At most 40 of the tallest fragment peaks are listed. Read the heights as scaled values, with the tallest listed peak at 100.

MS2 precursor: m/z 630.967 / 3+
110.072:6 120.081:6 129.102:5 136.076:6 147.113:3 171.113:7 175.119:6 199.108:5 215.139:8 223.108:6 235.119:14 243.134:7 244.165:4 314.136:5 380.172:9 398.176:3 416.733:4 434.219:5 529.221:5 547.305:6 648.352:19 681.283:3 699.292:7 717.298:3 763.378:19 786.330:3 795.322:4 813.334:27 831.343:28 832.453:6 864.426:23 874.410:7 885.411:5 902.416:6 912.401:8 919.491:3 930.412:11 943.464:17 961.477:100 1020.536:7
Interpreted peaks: 175.119 [y1] | 434.219 [y3] | 547.305 [y4] | 648.352 [y5] | 763.378 [y6] | 864.426 [y7] | 961.477 [y8] | 235.119 [b2] | 529.221 [b4] | 717.298 [b6] | 831.343 [b7] | 930.412 [b8] | 943.464 [y8-H2O] | 380.172 [b3-H2O] | 699.292 [b6-H2O] | 813.334 [b7-H2O] | 912.401 [b8-H2O] | 902.416 [a8] | 171.113 [internal-PT-CO] | 199.108 [internal-PT] | 215.139 [internal-TL] | 314.136 [internal-PTD] | 110.072 [imm H] | 136.076 [imm Y]
Match: HPYMTSNVPTDTLC[Carbamidomethyl]VR
Confidence: confident
Elemental formula: C80H127N23O26S2 | Calculated monoisotopic mass: 1889.8764 Da | Backbone bonds with an ion: 11 of 15 | Protein: RNA-binding protein (Tb11.01.5680, Q382C8) | Protein positions: 31-46 | Species: Trypanosoma brucei | Precursor neutral mass: 1889.879 Da | Residues the ladder does not order: H1-P2, Y3-M4, T5-S6, C14-V15

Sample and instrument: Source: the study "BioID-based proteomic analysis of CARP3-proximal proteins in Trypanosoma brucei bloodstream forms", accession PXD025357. Organism(s): Trypanosoma brucei. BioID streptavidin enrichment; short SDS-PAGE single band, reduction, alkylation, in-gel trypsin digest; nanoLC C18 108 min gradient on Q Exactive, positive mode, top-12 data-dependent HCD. Experimental condition: material: cells; time: bloodstream form. Digestion of the proteins employed trypsin. Spectra were acquired on Q Exactive. Where isotope peaks gave a fragment's charge, it was converted to its singly charged m/z.